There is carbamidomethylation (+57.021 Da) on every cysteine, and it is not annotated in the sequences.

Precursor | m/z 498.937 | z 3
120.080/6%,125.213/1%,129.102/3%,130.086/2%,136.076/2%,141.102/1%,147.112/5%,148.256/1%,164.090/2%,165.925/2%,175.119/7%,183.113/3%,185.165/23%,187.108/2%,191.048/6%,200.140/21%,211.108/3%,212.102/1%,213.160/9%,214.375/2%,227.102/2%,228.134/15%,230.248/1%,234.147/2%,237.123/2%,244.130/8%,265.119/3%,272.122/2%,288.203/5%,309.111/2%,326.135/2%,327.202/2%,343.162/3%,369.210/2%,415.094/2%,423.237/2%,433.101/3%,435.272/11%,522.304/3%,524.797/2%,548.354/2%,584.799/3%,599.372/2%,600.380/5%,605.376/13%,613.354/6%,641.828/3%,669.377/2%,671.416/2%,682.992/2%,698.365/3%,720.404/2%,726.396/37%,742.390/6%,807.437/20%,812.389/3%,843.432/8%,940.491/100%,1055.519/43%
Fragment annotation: y1 +K (147.112), y4 +YRF (613.354), y5 +E (742.390), y6 +T (843.432), y7 +P (940.491), y8 +D (1055.519), y9^2+ +I (584.799), y10^2+ +N (641.828), y11^2+ +L (698.365), b2 +VL (213.160), b3 +N (327.202), y1-H2O (129.102), y1-NH3 (130.086), a2 (185.165), LN-CO internal (200.140), LN internal (228.134), NID internal (343.162), imm(F) (120.080), imm(Y) (136.076)
Putative IDs:
#1 VLNIDPTEYRFK: almost certain, 99%
Modified residues: none
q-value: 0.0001

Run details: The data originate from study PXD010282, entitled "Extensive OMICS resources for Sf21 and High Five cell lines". The study's record names Spodoptera frugiperda and Trichoplusia ni. Experimental condition: strain: High Five; material: cells; extract: tryptic peptides, high pH reversed-phase prefractionated; method: MaxQuant Andromeda peak list, HCD FTMS. Protease for the digest: trypsin. Peaks come from MaxQuant's processed lists, in which most multiply charged fragments are given as 1+.